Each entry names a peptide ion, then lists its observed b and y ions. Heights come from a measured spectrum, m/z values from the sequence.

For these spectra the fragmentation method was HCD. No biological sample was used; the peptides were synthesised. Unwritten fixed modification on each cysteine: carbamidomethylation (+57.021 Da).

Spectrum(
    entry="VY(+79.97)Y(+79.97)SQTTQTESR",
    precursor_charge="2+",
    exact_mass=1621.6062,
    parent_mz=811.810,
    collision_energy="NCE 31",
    mz_values=[175.119,262.151,343.105,391.194,492.241,586.135,620.300,673.167,721.348,801.226,822.395,950.454,1037.486,1280.516,1523.545],
    intensity_values=[13.0,34.0,100.0,17.0,38.0,57.0,30.0,17.0,66.0,11.0,74.0,34.0,70.0,56.0,4.0],
    annotation=["y1","y2","b2","y3","y4","b3","y5","b4","y6","b5","y7","y8","y9","y10","y11"]
)

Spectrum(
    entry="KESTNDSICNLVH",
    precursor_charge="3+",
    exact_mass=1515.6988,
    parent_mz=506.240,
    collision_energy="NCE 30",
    mz_values=[156.077,255.145,258.145,280.637,321.655,338.151,345.177,368.229,378.197,381.667,438.209,446.225,482.272,560.267,642.303,675.294,755.387,762.326,842.419,875.411,957.446],
    intensity_values=[50.0,21.0,4.0,1.0,24.0,6.0,4.0,8.0,13.0,10.0,2.0,6.0,24.0,11.0,100.0,38.0,18.0,49.0,6.0,12.0,2.0],
    annotation=["y1","y2","b2","b5^2","y5^2","b6^2","b3","y3","y6^2","b7^2","b8^2","b4","y4","b5","y5","b6","y6","b7","y7","b8","y8"]
)

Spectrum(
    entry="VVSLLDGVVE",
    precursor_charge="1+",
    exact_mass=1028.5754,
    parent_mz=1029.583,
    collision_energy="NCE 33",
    mz_values=[199.144,247.129,286.176,399.260,512.344,627.371,684.393,783.461],
    intensity_values=[26.0,21.0,54.0,35.0,20.0,18.0,100.0,19.0],
    annotation=["b2","y2","b3","b4","b5","b6","b7","b8"]
)

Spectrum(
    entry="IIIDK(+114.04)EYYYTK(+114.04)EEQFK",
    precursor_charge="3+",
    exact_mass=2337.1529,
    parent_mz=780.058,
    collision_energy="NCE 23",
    mz_values=[147.113,227.175,294.181,340.259,422.240,461.735,512.259,551.282,593.791,675.322,680.325,756.854,821.375,826.467,922.463,942.444,989.530,999.958,1022.997,1023.511,1056.500,1113.042,1152.594,1186.574,1315.657,1349.637,1512.701],
    intensity_values=[3.0,29.0,2.0,3.0,1.0,1.0,7.0,2.0,9.0,2.0,5.0,3.0,3.0,2.0,5.0,10.0,4.0,29.0,2.0,8.0,100.0,7.0,4.0,7.0,2.0,3.0,2.0],
    annotation=["y1","b2","y2","b3","y3","y6^2","y7^2","y4","y8^2","y9^2","y5","y10^2","y11^2","b6","y6","y12^2","b7","y13^2","b14^2","y7","y14^2","y15^2","b8","y8","b9","y9","y10"]
)

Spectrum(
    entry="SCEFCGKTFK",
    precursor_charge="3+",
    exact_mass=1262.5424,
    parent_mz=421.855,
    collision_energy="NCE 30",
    mz_values=[147.113,248.070,290.676,294.181,370.692,377.113,395.229,444.226,508.747,523.324,580.345,588.762,740.376,887.444,1016.487],
    intensity_values=[56.0,39.0,7.0,28.0,49.0,10.0,36.0,75.0,31.0,10.0,76.0,35.0,100.0,32.0,3.0],
    annotation=["y1","b2","y5^2","y2","y6^2","b3","y3","y7^2","y8^2","y4","y5","y9^2","y6","y7","y8"]
)

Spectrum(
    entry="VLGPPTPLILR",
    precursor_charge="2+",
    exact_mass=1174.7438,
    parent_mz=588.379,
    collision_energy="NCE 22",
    mz_values=[175.119,213.160,270.181,288.203,367.234,405.266,453.792,482.303,538.845,565.334,611.424,712.472,809.524,888.555,906.577,963.599],
    intensity_values=[2.0,24.0,6.0,3.0,2.0,2.0,85.0,100.0,12.0,2.0,9.0,2.0,24.0,1.0,6.0,42.0],
    annotation=["y1","b2","b3","y2","b4","y7^2","y8^2","y9^2","y10^2","b6","y5","y6","y7","b9","y8","y9"]
)

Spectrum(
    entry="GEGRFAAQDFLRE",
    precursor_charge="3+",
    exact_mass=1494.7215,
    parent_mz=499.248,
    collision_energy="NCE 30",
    mz_values=[148.060,187.071,244.093,282.661,304.162,309.653,345.172,400.194,409.201,417.246,466.715,547.262,564.314,618.299,655.336,679.341,689.337,807.400,817.395,878.437,932.422],
    intensity_values=[3.0,18.0,4.0,4.0,14.0,3.0,12.0,12.0,4.0,38.0,3.0,6.0,48.0,37.0,68.0,100.0,57.0,25.0,8.0,6.0,11.0],
    annotation=["y1","b2","b3","y4^2","y2","b6^2","b7^2","b4","b8^2","y3","b9^2","b5","y4","b6","y11^2","y5","b7","y6","b8","y7","b9"]
)